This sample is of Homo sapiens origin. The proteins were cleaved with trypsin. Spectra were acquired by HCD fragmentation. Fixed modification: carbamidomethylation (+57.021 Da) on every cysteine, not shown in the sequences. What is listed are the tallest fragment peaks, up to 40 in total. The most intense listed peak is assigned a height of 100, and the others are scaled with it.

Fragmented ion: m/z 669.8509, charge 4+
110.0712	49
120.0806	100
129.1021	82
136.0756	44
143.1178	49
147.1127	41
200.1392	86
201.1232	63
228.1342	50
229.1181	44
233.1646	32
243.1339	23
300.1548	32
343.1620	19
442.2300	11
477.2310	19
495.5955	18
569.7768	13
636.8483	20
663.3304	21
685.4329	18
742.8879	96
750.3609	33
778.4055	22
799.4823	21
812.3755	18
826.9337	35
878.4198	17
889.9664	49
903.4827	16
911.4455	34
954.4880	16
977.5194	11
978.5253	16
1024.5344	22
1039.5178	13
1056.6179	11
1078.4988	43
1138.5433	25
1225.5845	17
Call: GLMELHMVLPAPDTDEKNGLNLLR (90%)
Formula: C116H194N32O36S2
Theoretical neutral mass: 2675.3775 Da
Error: -1.1 ppm
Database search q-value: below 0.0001
Measured neutral mass: 2675.374 Da
Order taken from the database: G1-M7, P12-D13, T14-D15, E16-K17, G19-N21, L22-R24
Fragment annotation: H immonium 110.0712, a2 143.1178, y13^3+ 495.5955, y11^2+ 636.8483, b6-H2O 663.3304, y6 685.4329, y13^2+ 742.8879, y14^2+ 778.4055, y7 799.4823, b7 812.3755, y15^2+ 826.9337, b8 911.4455, b9 1024.5344, y9 1056.6179, b21^2+ 1138.5433